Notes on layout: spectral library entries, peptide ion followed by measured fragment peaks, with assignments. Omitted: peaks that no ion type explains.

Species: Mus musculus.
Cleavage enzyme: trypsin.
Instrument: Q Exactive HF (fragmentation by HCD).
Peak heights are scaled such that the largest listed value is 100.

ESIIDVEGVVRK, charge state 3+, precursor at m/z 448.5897
#1 (102.055 36%) "a1+"
#2 (129.102 60%) "y1-H2O+"
#3 (130.086 35%) "y1-NH3+"
#4 (147.113 57%) "y1+"
#5 (199.071 23%) "b2-H2O+"
#6 (335.206 19%) "y6-H2O++"
#7 (393.746 42%) "y7++"
#8 (402.282 19%) "y3+"
#9 (451.259 81%) "y8++"
#10 (507.802 85%) "y9++"
#11 (558.373 94%) "y5+"
#12 (687.416 100%) "y6+"
#13 (786.485 31%) "y7+"
#14 (901.513 46%) "y8+"
Estimated confidence: secure, 99%

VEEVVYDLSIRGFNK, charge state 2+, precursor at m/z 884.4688
#1 (120.081 36%) "imm F"
#2 (129.102 33%) "y1-H2O+"
#3 (130.086 15%) "y1-NH3+"
#4 (136.076 29%) "imm Y"
#5 (147.113 30%) "y1+"
#6 (201.123 30%) "a2+"
#7 (229.118 57%) "b2+"
#8 (261.158 12%) "y2+"
#9 (358.161 77%) "b3+"
#10 (429.235 14%) "a4+"
#11 (457.232 46%) "b4+"
#12 (705.897 15%) "y12++"
#13 (770.409 17%) "y13++"
#14 (821.463 19%) "y7+"
#15 (875.463 16%) "p-H2O++"
#16 (934.555 29%) "y8+"
#17 (1049.577 33%) "y9+"
#18 (1212.640 100%) "y10+"
#19 (1311.707 46%) "y11+"
#20 (1410.772 14%) "y12+"
Estimated confidence: secure, 99%